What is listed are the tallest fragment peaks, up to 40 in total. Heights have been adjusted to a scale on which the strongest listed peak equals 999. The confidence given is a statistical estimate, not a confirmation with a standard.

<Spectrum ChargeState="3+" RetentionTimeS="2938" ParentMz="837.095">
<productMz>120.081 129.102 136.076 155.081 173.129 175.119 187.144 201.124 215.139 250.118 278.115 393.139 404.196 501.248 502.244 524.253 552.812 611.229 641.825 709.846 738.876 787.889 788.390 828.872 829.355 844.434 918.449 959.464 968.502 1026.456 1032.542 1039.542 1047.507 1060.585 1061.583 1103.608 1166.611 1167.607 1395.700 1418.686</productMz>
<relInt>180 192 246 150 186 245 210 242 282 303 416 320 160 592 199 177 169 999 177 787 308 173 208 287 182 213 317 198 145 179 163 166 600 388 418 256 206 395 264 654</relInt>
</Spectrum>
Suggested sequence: ISSGGSFSVLGVPAGPHPDVFPPC[+57.0215]K (prob. 90%)
Modifications: carbamidomethylation on C24 | Elemental formula: C114H173N29O33S | Cleavages seen: 7 of 24 | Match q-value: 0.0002 | Organism: Bos taurus | Order taken from the database: I1-S2, S3-V9, G11-V12, P13-H17, P18-F21, P23-K25
Fragment assignments:
mz,ion
120.081,F immonium
129.102,y(1)-H2O
173.129,a(2)
201.124,b(2)
404.196,y(3)
501.248,y(4)
709.846,y(13)++
787.889,y(15)++
788.390,y(15)++ iso1
844.434,y(16)++
959.464,y(8)
1418.686,y(13)

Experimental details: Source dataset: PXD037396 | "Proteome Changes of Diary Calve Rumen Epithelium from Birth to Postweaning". The sample material stems from Bos taurus. The sample: strain: Holstein; material: rumen epithelium. Proteolysis was carried out with trypsin. Note that the data were acquired on Q Exactive HF with HCD fragmentation.